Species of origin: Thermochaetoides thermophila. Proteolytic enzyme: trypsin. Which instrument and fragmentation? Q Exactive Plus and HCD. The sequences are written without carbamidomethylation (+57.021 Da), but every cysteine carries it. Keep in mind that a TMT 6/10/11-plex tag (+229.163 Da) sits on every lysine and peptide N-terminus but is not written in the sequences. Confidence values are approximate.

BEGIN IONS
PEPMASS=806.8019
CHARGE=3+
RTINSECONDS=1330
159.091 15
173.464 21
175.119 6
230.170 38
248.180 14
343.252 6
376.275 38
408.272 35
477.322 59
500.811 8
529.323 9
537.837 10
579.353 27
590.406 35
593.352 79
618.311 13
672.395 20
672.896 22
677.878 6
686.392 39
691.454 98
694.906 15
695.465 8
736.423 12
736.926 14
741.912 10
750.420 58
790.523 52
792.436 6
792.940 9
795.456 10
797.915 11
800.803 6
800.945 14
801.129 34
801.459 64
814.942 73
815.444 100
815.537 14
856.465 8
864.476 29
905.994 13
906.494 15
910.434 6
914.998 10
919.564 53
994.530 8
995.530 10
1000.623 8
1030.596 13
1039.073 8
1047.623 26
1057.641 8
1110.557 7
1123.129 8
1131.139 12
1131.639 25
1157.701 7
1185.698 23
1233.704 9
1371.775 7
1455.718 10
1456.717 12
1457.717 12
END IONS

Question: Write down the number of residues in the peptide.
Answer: Its length is 15 residues.

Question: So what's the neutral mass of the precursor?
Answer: The expression (m/z − 1.00728) × 3 evaluates to 2417.384 Da.

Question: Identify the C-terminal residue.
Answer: It is lysine (K).

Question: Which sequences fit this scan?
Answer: IKDANGQWQEVTLTK
Probability: 99%
Runners-up: -

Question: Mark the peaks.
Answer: 376.275 is y1 | 477.322 is y2 | 590.406 is y3 | 691.454 is y4 | 790.523 is y5 | 919.564 is y6 | 1047.623 is y7 | 1233.704 is y8 | 343.252 is b1 | 815.537 is b3 | 408.272 is b3^2 | 1000.623 is b5 | 500.811 is b5^2 | 1057.641 is b6 | 529.323 is b6^2 | 1185.698 is b7 | 593.352 is b7^2 | 1371.775 is b8 | 686.392 is b8^2 | 750.420 is b9^2 | 814.942 is b10^2 | 864.476 is b11^2 | 914.998 is b12^2 | 1030.596 is y7-NH3 | 677.878 is b8-NH3^2 | 741.912 is b9-NH3^2 | 905.994 is b12-H2O^2 | 906.494 is b12-NH3^2 | 1157.701 is a7 | 800.803 is parent-H2O^3 | 801.129 is parent-NH3^3 | 159.091 is immonium W | 230.170 is cleaved tag | 801.459 is parent-NH3^3 M+1 | 815.444 is b10^2 M+1

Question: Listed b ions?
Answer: b1, b3, b5, b6, b7, b8, b9, b10, b11 and b12.

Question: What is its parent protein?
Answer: 3-ketoacyl-CoA thiolase-like protein (CTHT_0064710, G0SG18, Chaetomium thermophilum), residues 222 to 236.

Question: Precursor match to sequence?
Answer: Against the calculated m/z of 806.8035, the error is -2.0 ppm.

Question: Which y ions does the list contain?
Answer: y1, y2, y3, y4, y5, y6, y7 and y8.